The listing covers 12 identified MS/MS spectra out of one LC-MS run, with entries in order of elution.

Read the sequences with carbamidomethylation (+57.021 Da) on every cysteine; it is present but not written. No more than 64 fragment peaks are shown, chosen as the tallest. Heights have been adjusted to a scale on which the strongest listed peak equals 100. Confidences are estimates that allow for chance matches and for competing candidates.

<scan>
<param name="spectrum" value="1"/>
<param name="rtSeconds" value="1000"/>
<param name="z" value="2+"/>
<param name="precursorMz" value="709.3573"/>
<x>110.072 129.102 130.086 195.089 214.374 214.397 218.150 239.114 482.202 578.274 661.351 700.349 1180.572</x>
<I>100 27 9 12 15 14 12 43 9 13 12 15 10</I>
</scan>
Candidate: HTQDFKTNEVAK
Conf.: 0.90
Backbone bonds with an ion: 4 of 11
Protein: VWFD domain-containing protein (DPMN_105036, A0A9D4H8U5)
Species: Dreissena polymorpha
Annotation:
- y2, 218.15
- y6, 661.35
- b2, 239.11
- b4, 482.20
- y1-H2O, 129.10
- y1-NH3, 130.09
- parent-H2O++, 700.35
- immonium H, 110.07

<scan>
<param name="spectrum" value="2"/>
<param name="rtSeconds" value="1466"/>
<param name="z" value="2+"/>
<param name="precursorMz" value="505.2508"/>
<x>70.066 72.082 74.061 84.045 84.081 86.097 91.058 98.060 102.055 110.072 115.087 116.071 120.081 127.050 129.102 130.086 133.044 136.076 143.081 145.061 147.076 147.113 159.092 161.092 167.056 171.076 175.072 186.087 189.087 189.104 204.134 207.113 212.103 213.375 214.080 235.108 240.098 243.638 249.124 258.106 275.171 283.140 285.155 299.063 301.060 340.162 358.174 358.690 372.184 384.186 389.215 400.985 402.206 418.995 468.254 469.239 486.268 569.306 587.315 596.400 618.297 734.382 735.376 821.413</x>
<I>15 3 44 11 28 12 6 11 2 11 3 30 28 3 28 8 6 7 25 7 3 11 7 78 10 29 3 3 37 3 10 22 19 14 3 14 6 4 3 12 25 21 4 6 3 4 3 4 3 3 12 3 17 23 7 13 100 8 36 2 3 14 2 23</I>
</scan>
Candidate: TSSFTPNAGK
Conf.: 0.99
Backbone bonds with an ion: 8 of 9
Annotation:
- y1, 147.11
- y2, 204.13
- y3, 275.17
- y4, 389.22
- y5, 486.27
- y5++, 243.64
- y6, 587.32
- y7, 734.38
- y8, 821.41
- b2, 189.09
- y1-H2O, 129.10
- y1-NH3, 130.09
- y4-NH3, 372.18
- y5-NH3, 469.24
- y6-H2O, 569.31
- y6-H2O++, 285.16
- y7-H2O++, 358.69
- y8-H2O++, 402.21
- b2-H2O, 171.08
- b3-H2O, 258.11
- a1, 74.06
- a2, 161.09
- int(SS-CO), 147.08
- int(SS), 175.07
- int(NA), 186.09
- int(SF-CO), 207.11
- int(PN), 212.10
- int(SF), 235.11
- int(FT), 249.12
- int(PNA), 283.14
- int(PNAG), 340.16
- int(TPNA), 384.19
- immonium P, 70.07
- immonium K-NH3, 84.08
- immonium F, 120.08

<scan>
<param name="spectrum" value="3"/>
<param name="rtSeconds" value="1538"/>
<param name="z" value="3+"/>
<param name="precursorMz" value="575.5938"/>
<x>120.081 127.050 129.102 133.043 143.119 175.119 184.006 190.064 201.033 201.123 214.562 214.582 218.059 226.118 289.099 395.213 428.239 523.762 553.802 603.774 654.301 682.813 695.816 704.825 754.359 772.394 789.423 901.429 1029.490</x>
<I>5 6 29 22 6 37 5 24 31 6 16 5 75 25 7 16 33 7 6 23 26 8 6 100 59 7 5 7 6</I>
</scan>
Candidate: GCVTTCQECAIGGRR
Conf.: 0.99
Backbone bonds with an ion: 7 of 14
Protein: Uncharacterized protein (DPMN_031324, A0A9D4RH80)
Species: Dreissena polymorpha
Annotation:
- y1, 175.12
- y7++, 395.21
- y9++, 523.76
- y10++, 603.77
- y11++, 654.30
- y12++, 704.83
- y13++, 754.36
- b2, 218.06
- y4-NH3, 428.24
- y7-NH3, 772.39
- y8-NH3, 901.43
- y9-NH3, 1029.49
- y12-H2O++, 695.82
- a2, 190.06
- int(VT), 201.12
- int(CQ), 289.10
- immonium C(cam), 133.04

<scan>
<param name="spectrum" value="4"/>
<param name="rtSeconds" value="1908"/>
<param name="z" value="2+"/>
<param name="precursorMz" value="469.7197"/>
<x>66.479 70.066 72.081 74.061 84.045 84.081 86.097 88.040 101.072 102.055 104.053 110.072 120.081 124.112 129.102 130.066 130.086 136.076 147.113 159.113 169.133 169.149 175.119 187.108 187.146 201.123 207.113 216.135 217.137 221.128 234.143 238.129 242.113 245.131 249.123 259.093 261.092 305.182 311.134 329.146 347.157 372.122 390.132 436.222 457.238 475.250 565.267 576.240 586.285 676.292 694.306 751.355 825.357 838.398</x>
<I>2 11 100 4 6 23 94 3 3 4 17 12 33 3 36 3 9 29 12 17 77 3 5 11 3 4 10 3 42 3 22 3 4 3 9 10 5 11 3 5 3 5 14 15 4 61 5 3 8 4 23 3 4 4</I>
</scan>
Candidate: LMEEMASK
Conf.: 0.99
Backbone bonds with an ion: 7 of 7
Protein: C3/C5 convertase (DPMN_149288, A0A9D4FB33)
Species: Dreissena polymorpha
Annotation:
- y1, 147.11
- y2, 234.14
- y3, 305.18
- y4, 436.22
- y5, 565.27
- y6, 694.31
- y7, 825.36
- b2, 245.13
- y1-H2O, 129.10
- y1-NH3, 130.09
- y2-H2O, 216.14
- y6-H2O, 676.29
- a2, 217.14
- int(MEE-H2O), 372.12
- int(MEE), 390.13
- immonium E-H2O, 84.05
- immonium K-NH3, 84.08
- immonium L/I, 86.10
- immonium E, 102.06
- immonium M, 104.05

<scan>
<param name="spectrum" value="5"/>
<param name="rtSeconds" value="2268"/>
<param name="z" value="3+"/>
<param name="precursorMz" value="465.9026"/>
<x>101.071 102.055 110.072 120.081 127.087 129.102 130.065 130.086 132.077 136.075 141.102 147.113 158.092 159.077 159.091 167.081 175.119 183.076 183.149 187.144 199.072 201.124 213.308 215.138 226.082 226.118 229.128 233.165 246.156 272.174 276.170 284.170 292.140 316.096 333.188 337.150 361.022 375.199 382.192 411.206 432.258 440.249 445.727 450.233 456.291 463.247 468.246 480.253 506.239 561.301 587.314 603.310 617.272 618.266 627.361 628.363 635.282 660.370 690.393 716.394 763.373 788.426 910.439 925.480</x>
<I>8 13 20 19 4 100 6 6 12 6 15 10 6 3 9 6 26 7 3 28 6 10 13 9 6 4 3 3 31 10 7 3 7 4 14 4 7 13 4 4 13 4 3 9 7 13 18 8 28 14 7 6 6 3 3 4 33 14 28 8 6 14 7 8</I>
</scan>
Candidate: EDKIFKEMEAR
Conf.: 0.99
Backbone bonds with an ion: 7 of 10
Annotation:
- y1, 175.12
- y2, 246.16
- y3, 375.20
- y4, 506.24
- y5, 635.28
- y6, 763.37
- y6++, 382.19
- y7, 910.44
- y1-NH3, 158.09
- y2-NH3, 229.13
- y5-H2O, 617.27
- b4-H2O, 468.25
- a1, 102.06
- immonium F, 120.08

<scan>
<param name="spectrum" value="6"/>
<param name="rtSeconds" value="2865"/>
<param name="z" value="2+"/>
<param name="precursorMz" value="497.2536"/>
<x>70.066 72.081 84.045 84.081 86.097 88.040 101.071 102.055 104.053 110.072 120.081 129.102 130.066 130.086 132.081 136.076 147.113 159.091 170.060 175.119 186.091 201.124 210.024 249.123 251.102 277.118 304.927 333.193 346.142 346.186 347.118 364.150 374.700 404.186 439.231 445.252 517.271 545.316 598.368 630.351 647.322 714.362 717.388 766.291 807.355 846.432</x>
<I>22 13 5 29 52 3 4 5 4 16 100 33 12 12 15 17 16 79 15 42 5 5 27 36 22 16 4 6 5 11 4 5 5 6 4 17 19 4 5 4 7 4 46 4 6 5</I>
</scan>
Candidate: FESIINDR
Conf.: 0.99
Backbone bonds with an ion: 6 of 7
Protein: DUF885 domain-containing protein (DPMN_139419, A0A9D4G8J4)
Species: Dreissena polymorpha
Annotation:
- y1, 175.12
- y3, 404.19
- y4, 517.27
- y5, 630.35
- y6, 717.39
- y7, 846.43
- b2, 277.12
- b3, 364.15
- b3-H2O, 346.14
- a2, 249.12
- int(SI), 201.12
- immonium E-H2O, 84.05
- immonium L/I, 86.10
- immonium D, 88.04
- immonium E, 102.06
- immonium F, 120.08

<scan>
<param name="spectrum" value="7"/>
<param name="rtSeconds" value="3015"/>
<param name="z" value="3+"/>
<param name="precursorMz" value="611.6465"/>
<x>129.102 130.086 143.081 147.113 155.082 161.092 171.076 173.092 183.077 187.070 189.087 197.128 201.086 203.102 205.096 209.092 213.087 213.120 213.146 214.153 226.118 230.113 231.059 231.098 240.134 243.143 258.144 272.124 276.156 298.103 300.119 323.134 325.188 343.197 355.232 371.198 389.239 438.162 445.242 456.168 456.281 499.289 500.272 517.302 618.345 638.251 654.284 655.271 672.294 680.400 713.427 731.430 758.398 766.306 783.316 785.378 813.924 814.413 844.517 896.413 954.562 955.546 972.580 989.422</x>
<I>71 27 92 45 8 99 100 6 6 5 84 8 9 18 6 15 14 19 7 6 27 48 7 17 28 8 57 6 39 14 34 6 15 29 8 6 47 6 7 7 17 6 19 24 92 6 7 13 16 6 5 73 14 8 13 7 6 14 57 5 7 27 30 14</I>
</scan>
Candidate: STEADDNKQLLTQLEK
Conf.: 0.99
Backbone bonds with an ion: 10 of 15
Annotation:
- y1, 147.11
- y2, 276.16
- y3, 389.24
- y4, 517.30
- y5, 618.35
- y6, 731.43
- y7, 844.52
- y8, 972.58
- y13++, 758.40
- b2, 189.09
- b9, 989.42
- y1-H2O, 129.10
- y1-NH3, 130.09
- y2-H2O, 258.14
- y4-H2O, 499.29
- y4-NH3, 500.27
- y6-H2O, 713.43
- y8-H2O, 954.56
- y8-NH3, 955.55
- y14-H2O++, 813.92
- y14-NH3++, 814.41
- b2-H2O, 171.08
- b3-H2O, 300.12
- a2, 161.09
- int(EA-CO), 173.09
- int(EA-H2O), 183.08
- int(AD), 187.07
- int(EA), 201.09
- int(TE-CO), 203.10
- int(TE-H2O), 213.09
- int(TQ), 230.11
- int(DD), 231.06
- int(TE), 231.10
- int(NK), 243.14
- int(LTQ-H2O), 325.19
- int(LTQ), 343.20
- int(QLL), 355.23
- int(QLLT), 456.28

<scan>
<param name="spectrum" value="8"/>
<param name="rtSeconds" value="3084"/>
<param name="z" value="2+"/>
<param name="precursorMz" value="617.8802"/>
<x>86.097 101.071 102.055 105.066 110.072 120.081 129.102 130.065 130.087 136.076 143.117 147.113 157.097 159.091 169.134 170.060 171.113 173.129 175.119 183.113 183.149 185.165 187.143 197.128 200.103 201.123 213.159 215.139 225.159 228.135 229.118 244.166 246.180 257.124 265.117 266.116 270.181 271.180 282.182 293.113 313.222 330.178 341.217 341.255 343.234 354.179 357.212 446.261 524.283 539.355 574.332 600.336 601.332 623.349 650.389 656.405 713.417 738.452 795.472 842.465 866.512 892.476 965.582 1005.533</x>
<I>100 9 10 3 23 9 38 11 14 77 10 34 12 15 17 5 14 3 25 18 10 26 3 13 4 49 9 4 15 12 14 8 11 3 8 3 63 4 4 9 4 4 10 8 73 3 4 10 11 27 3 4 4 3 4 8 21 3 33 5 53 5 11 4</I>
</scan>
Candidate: VGLVAGAQPVPVK
Conf.: 0.99
Backbone bonds with an ion: 9 of 12
Protein: CD109 antigen (DPMN_116580, A0A9D4QU28)
Species: Dreissena polymorpha
Annotation:
- y1, 147.11
- y2, 246.18
- y3, 343.23
- y5, 539.36
- y7, 738.45
- y8, 795.47
- y9, 866.51
- y10, 965.58
- b2, 157.10
- b3, 270.18
- y1-NH3, 130.09
- y6-NH3, 650.39
- a2, 129.10
- int(GL-CO), 143.12
- int(PV-CO), 169.13
- int(GL), 171.11
- int(LV-CO), 185.17
- int(PV), 197.13
- int(AQ), 200.10
- int(LV), 213.16
- int(VAG), 228.14
- int(GAQ), 257.12
- int(GLVA), 341.22
- int(GAQP), 354.18
- immonium L/I, 86.10
- immonium Q, 101.07

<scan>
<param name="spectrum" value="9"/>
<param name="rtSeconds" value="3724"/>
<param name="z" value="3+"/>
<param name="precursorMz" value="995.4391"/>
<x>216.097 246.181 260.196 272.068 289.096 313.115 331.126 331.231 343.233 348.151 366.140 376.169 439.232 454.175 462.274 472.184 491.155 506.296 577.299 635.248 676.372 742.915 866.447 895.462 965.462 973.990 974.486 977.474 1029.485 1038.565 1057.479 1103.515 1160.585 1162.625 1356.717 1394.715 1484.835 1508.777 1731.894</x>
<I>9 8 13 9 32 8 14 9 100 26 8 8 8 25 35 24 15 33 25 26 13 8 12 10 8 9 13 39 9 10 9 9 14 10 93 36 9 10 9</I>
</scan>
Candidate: SDQCQCMQSQCSKPVNQELVDMALK
Conf.: 0.99
Backbone bonds with an ion: 12 of 24
Protein: NTR domain-containing protein (DPMN_187031, A0A9D4DN93)
Species: Dreissena polymorpha
Annotation:
- y2, 260.20
- y3, 331.23
- y4, 462.27
- y5, 577.30
- y6, 676.37
- y10, 1160.59
- y12, 1356.72
- y13, 1484.84
- y13++, 742.92
- y15, 1731.89
- y15++, 866.45
- y17++, 973.99
- b3, 331.13
- b4, 491.16
- y17-NH3++, 965.46
- y18-NH3++, 1029.49
- b3-H2O, 313.12
- int(PVNQ), 439.23
- y17++ iso1, 974.49

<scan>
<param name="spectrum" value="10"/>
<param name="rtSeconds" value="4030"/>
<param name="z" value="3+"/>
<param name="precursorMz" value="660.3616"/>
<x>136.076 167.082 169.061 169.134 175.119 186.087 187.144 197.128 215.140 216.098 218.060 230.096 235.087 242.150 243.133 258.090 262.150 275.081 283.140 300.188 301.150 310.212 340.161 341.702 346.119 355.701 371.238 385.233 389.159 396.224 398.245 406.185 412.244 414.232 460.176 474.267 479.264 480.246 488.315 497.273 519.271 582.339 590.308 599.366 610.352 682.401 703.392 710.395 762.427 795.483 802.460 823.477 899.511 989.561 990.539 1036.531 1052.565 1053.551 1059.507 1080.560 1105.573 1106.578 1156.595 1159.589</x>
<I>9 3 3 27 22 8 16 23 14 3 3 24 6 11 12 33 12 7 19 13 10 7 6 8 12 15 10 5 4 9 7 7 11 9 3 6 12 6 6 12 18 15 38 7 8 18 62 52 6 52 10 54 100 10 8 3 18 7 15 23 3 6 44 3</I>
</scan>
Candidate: TIRPNQLPCPVLALCAR
Conf.: 0.99
Backbone bonds with an ion: 12 of 16
Protein: Uncharacterized protein (DPMN_184286, A0A9D4DIW3)
Species: Dreissena polymorpha
Annotation:
- y1, 175.12
- y3, 406.19
- y4, 519.27
- y5, 590.31
- y6, 703.39
- y7, 802.46
- y8, 899.51
- y10, 1156.60
- b2, 215.14
- b3, 371.24
- b5, 582.34
- b6, 710.40
- b6++, 355.70
- b7, 823.48
- b7++, 412.24
- b9, 1080.56
- y3-NH3, 389.16
- b2-H2O, 197.13
- a2, 187.14
- a6, 682.40
- a7, 795.48
- a9, 1052.57
- int(PC-CO), 230.10
- int(QL), 242.15
- int(PC), 258.09
- int(PVL), 310.21
- int(PNQ), 340.16

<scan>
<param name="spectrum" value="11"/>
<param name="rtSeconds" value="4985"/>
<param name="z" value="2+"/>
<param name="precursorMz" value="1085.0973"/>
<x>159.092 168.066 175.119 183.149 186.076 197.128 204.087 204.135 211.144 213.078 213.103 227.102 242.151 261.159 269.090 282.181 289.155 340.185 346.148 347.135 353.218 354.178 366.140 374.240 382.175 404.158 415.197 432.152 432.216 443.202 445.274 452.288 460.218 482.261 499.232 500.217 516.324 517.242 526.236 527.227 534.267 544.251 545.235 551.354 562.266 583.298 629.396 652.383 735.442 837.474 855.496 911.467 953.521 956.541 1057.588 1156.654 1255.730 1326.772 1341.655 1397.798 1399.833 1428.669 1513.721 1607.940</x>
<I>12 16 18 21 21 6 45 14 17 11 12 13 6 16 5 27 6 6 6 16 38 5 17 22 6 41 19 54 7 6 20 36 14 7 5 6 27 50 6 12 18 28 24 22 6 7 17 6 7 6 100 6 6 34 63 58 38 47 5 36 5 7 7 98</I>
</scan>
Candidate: GIGNGYPLAAVVTTPEIAAGLGK
Conf.: 0.99
Backbone bonds with an ion: 13 of 22
Protein: Alanine--glyoxylate aminotransferase 2, mitochondrial (DPMN_170086, A0A9D4DYN0)
Species: Dreissena polymorpha
Annotation:
- y2, 204.14
- y4, 374.24
- y5, 445.27
- y6, 516.32
- y7, 629.40
- y9, 855.50
- y10, 956.54
- y11, 1057.59
- y12, 1156.65
- y13, 1255.73
- y14, 1326.77
- y15, 1397.80
- y17, 1607.94
- b6, 562.27
- y9-H2O, 837.47
- b5-NH3, 382.18
- b6-H2O, 544.25
- b6-NH3, 545.24
- a6, 534.27
- int(PL-CO), 183.15
- int(PL), 211.14
- int(PE), 227.10
- int(AAV), 242.15
- int(PLA), 282.18
- int(PEI), 340.19
- int(PLAA), 353.22
- int(PLAAV), 452.29
- int(PEIAA), 482.26
- int(PLAAVV), 551.35

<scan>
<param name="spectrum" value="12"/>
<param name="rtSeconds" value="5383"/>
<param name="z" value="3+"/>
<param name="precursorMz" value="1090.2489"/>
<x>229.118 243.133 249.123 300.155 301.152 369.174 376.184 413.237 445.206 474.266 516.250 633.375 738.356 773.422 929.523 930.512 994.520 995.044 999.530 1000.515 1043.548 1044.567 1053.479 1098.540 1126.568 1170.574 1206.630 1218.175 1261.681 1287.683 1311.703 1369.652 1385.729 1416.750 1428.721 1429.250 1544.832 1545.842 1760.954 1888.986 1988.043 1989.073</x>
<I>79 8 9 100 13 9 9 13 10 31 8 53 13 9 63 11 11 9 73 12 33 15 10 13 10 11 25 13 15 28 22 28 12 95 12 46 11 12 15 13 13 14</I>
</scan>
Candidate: DIALSFTSGYLIVQTDKPLYNPAQPVYVR
Conf.: 0.90
Backbone bonds with an ion: 13 of 28
Annotation:
- y5, 633.38
- y8, 929.52
- y9, 1043.55
- y10, 1206.63
- y12, 1416.75
- y13, 1544.83
- y15, 1760.95
- y16, 1888.99
- y17, 1988.04
- y17++, 994.52
- y23++, 1311.70
- b2, 229.12
- b3, 300.16
- b4, 413.24
- int(FT), 249.12
- y13 iso1, 1545.84

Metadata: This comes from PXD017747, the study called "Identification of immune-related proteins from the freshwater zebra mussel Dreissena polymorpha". Sample origin: Dreissena polymorpha. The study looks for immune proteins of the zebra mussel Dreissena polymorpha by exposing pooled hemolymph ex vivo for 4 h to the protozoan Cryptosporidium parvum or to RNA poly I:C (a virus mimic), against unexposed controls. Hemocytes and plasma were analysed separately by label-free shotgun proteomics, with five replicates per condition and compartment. Cleavage enzyme: trypsin. Mass spectrometer: Q Exactive HF.